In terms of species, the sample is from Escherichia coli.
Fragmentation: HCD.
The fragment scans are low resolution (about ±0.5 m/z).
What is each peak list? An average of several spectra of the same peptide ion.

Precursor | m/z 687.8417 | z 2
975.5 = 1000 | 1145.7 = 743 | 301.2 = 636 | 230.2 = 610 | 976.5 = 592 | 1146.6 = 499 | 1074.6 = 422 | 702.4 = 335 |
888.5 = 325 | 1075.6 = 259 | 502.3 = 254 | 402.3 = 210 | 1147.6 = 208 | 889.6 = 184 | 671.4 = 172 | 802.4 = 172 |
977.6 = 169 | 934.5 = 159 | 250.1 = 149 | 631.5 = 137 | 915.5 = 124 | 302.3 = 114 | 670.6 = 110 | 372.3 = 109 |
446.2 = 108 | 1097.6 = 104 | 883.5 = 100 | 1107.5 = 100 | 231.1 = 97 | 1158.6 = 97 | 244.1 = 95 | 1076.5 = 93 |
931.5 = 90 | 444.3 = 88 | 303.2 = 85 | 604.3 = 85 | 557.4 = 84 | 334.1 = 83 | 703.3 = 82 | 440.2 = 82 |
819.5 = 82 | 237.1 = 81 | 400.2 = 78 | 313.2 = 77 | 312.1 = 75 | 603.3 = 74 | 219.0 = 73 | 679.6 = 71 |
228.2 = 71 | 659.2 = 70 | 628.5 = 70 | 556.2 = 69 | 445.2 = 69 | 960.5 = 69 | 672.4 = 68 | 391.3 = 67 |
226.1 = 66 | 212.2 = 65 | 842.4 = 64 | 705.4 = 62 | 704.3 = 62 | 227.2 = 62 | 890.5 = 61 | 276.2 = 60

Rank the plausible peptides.
- TQAVSWANDNLR, probability 99%

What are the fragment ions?
975.5 [y8], 1145.7 [y10], 301.2 [b3], 230.2 [b2], 976.5 [y8 isotope], 1146.6 [y10 isotope], 1074.6 [y9], 702.4 [y6], 888.5 [y7], 1075.6 [y9 isotope], 402.3 [y3], 889.6 [y7 isotope], 631.5 [y5], 372.3 [a4], 703.3 [y6 isotope], 400.2 [b4], 628.5 [y11-H2O++], 212.2 [b2-H2O]

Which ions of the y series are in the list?
y3, y5, y6, y7, y8, y9 and y10.

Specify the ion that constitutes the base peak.
The m/z 975.5 peak is y8, meaning the last 8 residues (SWANDNLR), charge 1+.